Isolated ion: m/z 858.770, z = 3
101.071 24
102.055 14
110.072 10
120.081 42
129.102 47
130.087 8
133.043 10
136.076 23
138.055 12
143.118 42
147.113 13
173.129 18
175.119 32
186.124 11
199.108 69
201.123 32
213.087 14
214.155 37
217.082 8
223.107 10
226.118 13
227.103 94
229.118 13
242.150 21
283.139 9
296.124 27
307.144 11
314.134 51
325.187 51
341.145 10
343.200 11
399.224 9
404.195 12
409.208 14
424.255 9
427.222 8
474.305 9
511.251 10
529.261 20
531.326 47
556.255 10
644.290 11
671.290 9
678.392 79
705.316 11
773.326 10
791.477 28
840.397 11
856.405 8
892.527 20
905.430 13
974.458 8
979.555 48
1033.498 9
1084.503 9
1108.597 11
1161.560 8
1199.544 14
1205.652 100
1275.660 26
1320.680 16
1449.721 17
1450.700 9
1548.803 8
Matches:
#1 GIPESIEN(+0.98)GKVEDPESTLFGSVIR: 0.98
Monoisotopic mass: 2573.2861 Da | Intensity explained: 43% | Bond coverage: 12 of 23 | Source protein: Complement C1s subcomponent (C1S, P09871) | Measured neutral mass: 2573.288 Da
Labelled peaks: y11 1205.65, y6 678.39, internal PES 314.13, y9 979.56, y5 531.33, a2 143.12, F immonium 120.08, y1 175.12, y7 791.48, internal PES-H2O 296.12, y8 892.53, y13 1449.72, y12 1320.68, E immonium 102.06, y10 1108.60, internal PESIEN(+0.98) 671.29, y4 474.31, y14 1548.80, internal IPES 427.22

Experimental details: Taxonomy: Homo sapiens. Proteome profiling of primary human endothelial cells and fibroblasts stimulated with interleukin 1-beta, fractionated into secreted, cytoplasmic and nuclear proteins, to define cell type-specific inflammatory signatures. This dataset holds the secreted proteins (supernatant) of untreated dermal fibroblasts, in three biological replicates, each injected twice. Experimental condition: strain: normal human dermal fibroblasts (primary); material: cell culture supernatant (secreted proteins); treatment: untreated control; method: label-free DDA, Q Exactive. The data were collected using HCD fragmentation.